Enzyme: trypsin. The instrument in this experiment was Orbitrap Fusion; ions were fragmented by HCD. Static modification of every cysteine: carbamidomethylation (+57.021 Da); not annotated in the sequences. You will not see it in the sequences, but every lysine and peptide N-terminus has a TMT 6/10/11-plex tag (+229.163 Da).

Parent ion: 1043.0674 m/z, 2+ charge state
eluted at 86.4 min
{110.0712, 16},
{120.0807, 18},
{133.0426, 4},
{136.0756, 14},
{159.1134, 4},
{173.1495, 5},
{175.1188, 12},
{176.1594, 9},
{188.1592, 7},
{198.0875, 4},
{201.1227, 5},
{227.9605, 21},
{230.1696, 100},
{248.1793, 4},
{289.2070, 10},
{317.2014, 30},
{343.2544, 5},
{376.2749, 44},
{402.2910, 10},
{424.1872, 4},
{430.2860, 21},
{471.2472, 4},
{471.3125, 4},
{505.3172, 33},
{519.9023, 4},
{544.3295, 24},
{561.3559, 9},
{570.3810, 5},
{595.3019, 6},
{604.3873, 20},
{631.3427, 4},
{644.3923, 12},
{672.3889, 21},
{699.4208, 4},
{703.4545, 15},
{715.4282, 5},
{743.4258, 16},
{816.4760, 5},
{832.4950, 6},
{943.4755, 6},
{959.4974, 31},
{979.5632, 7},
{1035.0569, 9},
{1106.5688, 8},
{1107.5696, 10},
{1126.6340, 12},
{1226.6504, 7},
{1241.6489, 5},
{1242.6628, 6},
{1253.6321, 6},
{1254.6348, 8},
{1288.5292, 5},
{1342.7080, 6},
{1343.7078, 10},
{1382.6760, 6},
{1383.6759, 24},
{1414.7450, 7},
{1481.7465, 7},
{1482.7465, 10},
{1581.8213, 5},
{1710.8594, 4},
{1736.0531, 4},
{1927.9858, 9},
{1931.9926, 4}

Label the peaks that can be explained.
{"120.0807": "imm. F", "230.1696": "whole tag", "289.2070": "a1", "317.2014": "b1", "376.2749": "y1", "402.2910": "a2", "424.1872": "int. FFE", "430.2860": "b2", "505.3172": "y2", "544.3295": "b3", "604.3873": "y3", "644.3923": "a4", "672.3889": "b4", "703.4545": "y4", "715.4282": "a5", "743.4258": "b5", "832.4950": "y5", "959.4974": "b7", "979.5632": "y6", "1106.5688": "b8", "1107.5696": "b8 isotope", "1126.6340": "y7", "1241.6489": "y8", "1242.6628": "y8 isotope", "1253.6321": "b9", "1254.6348": "b9 isotope", "1342.7080": "y9", "1343.7078": "y9 isotope", "1382.6760": "b10", "1481.7465": "b11", "1482.7465": "b11 isotope"}

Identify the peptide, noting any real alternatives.
SLNQATDFFEVVEK
Chance of being right: 99%

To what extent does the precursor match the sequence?
Expected m/z 1043.0671; deviation +0.3 ppm.